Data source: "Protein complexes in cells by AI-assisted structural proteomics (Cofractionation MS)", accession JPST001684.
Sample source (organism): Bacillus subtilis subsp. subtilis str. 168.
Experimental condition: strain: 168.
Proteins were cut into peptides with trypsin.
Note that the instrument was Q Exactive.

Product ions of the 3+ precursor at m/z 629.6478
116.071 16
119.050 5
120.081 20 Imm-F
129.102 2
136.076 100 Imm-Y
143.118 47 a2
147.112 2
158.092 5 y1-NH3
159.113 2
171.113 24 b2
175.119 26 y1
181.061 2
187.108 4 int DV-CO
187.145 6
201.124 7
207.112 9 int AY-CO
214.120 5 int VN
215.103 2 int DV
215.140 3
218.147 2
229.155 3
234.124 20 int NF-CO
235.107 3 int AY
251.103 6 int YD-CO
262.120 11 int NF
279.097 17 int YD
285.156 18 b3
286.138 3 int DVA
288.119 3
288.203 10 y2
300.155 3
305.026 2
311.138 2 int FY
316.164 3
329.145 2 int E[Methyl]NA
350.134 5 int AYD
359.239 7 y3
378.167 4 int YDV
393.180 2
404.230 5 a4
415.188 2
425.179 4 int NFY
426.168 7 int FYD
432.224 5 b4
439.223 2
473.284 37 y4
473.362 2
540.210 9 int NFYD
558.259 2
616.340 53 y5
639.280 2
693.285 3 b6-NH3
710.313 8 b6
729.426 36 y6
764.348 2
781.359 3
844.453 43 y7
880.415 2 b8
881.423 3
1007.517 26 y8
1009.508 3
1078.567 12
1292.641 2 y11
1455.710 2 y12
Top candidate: AVNFYDVAYDLE[Methyl]NALR (fairly high, 90%)
Mods: methylation on E12 | Formula: C86H127N21O27 | Cleavages seen: 13 of 15 | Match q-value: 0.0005 | From protein: UPF0342 protein YheA (yheA, O07542) | Residues: 2-17 | Organism: Bacillus subtilis | Precursor neutral mass: 1885.922 Da | Stretches of unproven order: A1-V2, V7-A8